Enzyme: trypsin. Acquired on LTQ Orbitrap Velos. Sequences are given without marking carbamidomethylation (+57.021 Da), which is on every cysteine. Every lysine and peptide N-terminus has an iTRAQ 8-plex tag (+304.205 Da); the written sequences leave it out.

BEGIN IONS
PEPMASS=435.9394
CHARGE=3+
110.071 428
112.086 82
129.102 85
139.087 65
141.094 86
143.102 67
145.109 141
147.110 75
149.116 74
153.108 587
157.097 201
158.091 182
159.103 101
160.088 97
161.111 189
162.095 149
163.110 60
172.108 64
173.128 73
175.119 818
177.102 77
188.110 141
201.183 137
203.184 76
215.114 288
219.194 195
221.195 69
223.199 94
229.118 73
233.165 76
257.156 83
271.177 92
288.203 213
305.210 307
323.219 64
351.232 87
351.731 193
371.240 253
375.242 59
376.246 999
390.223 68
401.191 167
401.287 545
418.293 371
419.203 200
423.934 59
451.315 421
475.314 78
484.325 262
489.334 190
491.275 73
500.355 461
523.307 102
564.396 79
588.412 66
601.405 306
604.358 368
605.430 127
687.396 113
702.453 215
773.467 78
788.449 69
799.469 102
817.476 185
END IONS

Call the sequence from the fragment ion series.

The neutral mass is 1304.796 Da for the 3+ precursor at m/z 435.9394.

We read the y series from the C-terminus, starting from water plus a proton (19.018):
y1 175.119: +156.101 = R
y2 288.203: +113.084 = L/I
y3 401.287: +113.084 = L/I
y4 500.355: +99.068 = V
y5 601.405: +101.050 = T
y6 702.453: +101.048 = T
y7 817.476: +115.023 = D
Remaining mass between the last y ion and MH+: 488.33 = perhaps A + L/I, after taking off the terminal +304.21 (order unknown)

b ladder, starting at 1.007 for a proton, read from the N-terminus:
b1 376.246: +375.239 = A with the terminal +304.21
b2 489.334: +113.088 = L/I
b3 604.358: +115.024 = D

The peptide comes out as ALDTTVLLR, calculated mass 1304.797 Da. Note that the steps do not separate L from I.

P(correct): 99%
Explained peaks: 112.086 [immonium R-NH3], 158.091 [y1-NH3], 175.119 [y1], 229.118 [LD internal], 271.177 [y2-NH3], 288.203 [y2], 305.210 [intact tag], 351.731 [y6^2+], 376.246 [b1], 401.287 [y3], 489.334 [b2], 500.355 [y4], 601.405 [y5], 604.358 [b3], 687.396 [b4-H2O], 702.453 [y6], 788.449 [b5-H2O], 799.469 [y7-H2O], 817.476 [y7]